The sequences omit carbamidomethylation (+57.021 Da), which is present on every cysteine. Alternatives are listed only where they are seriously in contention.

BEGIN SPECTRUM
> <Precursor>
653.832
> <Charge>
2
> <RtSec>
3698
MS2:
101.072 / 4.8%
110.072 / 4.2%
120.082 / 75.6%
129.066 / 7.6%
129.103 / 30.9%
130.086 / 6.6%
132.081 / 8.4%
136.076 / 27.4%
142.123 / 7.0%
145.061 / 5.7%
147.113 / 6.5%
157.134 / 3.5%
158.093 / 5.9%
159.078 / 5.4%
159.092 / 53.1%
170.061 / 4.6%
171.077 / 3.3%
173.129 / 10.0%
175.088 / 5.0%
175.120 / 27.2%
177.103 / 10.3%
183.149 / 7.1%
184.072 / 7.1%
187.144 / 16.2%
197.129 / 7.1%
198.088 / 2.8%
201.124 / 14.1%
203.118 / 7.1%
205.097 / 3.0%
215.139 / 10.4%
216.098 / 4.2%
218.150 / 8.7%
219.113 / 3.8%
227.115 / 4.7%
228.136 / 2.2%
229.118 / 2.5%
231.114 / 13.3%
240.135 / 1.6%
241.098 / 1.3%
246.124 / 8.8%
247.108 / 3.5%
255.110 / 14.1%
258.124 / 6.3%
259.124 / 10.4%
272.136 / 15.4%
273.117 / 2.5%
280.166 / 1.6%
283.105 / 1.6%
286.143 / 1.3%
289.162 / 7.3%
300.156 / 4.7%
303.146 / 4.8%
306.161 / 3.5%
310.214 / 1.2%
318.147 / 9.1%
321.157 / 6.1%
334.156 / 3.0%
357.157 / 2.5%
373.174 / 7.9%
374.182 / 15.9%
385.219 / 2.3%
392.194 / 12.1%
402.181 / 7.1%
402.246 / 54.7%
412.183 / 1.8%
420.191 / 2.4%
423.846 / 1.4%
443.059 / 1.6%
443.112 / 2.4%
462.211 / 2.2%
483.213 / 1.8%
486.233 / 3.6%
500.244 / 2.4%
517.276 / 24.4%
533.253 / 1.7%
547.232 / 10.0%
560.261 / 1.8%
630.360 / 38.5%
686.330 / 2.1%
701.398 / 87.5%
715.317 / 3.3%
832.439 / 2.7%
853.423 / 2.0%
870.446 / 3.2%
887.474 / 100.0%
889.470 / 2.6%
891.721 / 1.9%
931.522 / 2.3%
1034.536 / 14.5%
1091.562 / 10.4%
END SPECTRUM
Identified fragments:
  175.120 y1
  289.162 y2
  402.246 y3
  517.276 y4
  630.360 y5
  701.398 y6
  887.474 y7
  1034.536 y8
  1091.562 y9
  129.066 b2
  216.098 b3
  273.117 b4
  420.191 b5
  158.093 y1-NH3
  272.136 y2-NH3
  385.219 y3-NH3
  500.244 y4-NH3
  870.446 y7-NH3
  198.088 b3-H2O
  255.110 b4-H2O
  402.181 b5-H2O
  101.072 a2
  392.194 a5
  145.061 int GS
  177.103 int GF-CO
  201.124 int LD-CO
  205.097 int GF
  228.136 int IN
  229.118 int LD
  258.124 int WA
  300.156 int ALD
  306.161 int FW-CO
  334.156 int FW
  462.211 int GFWA
  486.233 int WALD
  120.082 immonium F
  159.092 immonium W
Candidate: AGSGFWALDINR
How sure: 99%
Alternatives: none
Formula: C59H87N17O17
Monoisotopic mass: 1305.6466 Da
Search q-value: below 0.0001

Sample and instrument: Peptides were generated by digestion with trypsin. Instrument | Q Exactive.